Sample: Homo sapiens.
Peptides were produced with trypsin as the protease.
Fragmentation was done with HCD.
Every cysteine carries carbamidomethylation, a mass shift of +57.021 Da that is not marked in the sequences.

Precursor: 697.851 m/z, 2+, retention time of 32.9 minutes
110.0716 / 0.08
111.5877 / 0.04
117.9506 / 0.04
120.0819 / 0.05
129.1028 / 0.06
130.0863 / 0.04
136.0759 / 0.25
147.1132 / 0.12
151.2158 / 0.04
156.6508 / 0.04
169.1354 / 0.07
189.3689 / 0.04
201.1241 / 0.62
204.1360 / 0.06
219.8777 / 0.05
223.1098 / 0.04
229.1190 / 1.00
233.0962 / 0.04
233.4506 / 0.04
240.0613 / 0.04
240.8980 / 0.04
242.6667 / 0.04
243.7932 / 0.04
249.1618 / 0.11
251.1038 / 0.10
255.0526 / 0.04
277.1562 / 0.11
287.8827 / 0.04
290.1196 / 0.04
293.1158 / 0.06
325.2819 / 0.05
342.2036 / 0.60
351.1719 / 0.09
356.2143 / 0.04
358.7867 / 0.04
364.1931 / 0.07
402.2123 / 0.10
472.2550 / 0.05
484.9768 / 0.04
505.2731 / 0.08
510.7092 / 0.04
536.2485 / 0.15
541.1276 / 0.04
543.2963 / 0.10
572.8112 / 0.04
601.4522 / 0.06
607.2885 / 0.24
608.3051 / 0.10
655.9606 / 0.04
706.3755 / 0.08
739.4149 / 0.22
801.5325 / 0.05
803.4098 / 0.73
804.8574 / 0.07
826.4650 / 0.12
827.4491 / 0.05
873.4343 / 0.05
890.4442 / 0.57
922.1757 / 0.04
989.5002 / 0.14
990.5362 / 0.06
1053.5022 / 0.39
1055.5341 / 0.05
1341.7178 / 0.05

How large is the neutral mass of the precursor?
The expression (m/z − 1.00728) × 2 evaluates to 1393.687 Da.

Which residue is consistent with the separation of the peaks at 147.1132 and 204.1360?
Observed difference: 57.0228. Matching residue: glycine (G). Residue mass: 57.0215.

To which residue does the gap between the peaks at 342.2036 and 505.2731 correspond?
Peak-to-peak difference 163.0695; matches tyrosine (Y), residue mass 163.0633.

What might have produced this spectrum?
DLLYSPVAGQM[Oxidation]GK
ID confidence: 99%

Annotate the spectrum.
147.1132 = y1 +K, 204.1360 = y2 +G, 351.1719 = y3 +M[Oxidation], 536.2485 = y5 +GQ, 607.2885 = y6 +A, 803.4098 = y8 +PV, 402.2123 = y8^2+, 890.4442 = y9 +S, 1053.5022 = y10 +Y, 229.1190 = b2 +DL, 342.2036 = b3 +L, 505.2731 = b4 +Y, 129.1028 = y1-H2O, 130.0863 = y1-NH3, 472.2550 = y5-CH4SO, 739.4149 = y8-CH4SO, 201.1241 = a2, 223.1098 = internal-YS-CO, 249.1618 = internal-LY-CO, 251.1038 = internal-YS, 277.1562 = internal-LY, 136.0759 = immonium Y

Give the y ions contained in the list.
y1, y2, y3, y5, y6, y8, y9 and y10.

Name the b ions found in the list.
b2, b3 and b4.

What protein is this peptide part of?
Fer-1-like protein 6 (FER1L6, Q2WGJ9), residues 739 to 751.

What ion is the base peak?
The m/z 229.1190 peak is b2, meaning the first 2 residues (DL), charge 1+.